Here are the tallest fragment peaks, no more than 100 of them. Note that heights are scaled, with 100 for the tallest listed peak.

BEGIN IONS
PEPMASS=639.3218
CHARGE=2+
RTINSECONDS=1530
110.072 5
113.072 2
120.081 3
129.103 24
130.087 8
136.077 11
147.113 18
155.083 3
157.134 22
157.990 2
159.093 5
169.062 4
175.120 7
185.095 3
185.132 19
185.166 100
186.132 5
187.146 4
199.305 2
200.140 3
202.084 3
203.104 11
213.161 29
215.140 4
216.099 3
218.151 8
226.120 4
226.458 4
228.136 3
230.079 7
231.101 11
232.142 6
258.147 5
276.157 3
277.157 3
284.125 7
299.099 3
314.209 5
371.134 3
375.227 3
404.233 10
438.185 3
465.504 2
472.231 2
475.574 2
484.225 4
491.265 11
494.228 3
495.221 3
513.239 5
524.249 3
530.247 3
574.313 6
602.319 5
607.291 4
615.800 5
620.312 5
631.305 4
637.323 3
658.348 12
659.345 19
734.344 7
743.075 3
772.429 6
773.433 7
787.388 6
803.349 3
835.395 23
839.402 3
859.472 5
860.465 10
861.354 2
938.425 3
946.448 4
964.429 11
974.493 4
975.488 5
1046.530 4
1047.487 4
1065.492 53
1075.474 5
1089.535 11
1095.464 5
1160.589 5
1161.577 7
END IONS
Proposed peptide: VITETNESWAK
Est. probability: 0.99
Modifications: none | Calculated monoisotopic mass: 1276.6299 Da | Bonds covered: 9 of 10 | Observed mass: 1276.629 Da
Fragment ions: 147.11 = y1 +K | 218.15 = y2 +A | 404.23 = y3 +W | 491.27 = y4 +S | 620.31 = y5 +E | 734.34 = y6 +N | 835.40 = y7 +T | 1065.49 = y9 +TE | 213.16 = b2 +VI | 314.21 = b3 +T | 658.35 = b6 +ETN | 787.39 = b7 +E | 129.10 = y1-H2O | 130.09 = y1-NH3 | 200.14 = y2-H2O | 1047.49 = y9-H2O | 524.25 = y9-H2O 2+ | 185.17 = a2 | 187.15 = int IT-CO | 203.10 = int TE-CO | 215.14 = int IT | 216.10 = int TN | 231.10 = int TE | 159.09 = imm W

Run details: enzyme=trypsin. Precursor fragmentation: HCD.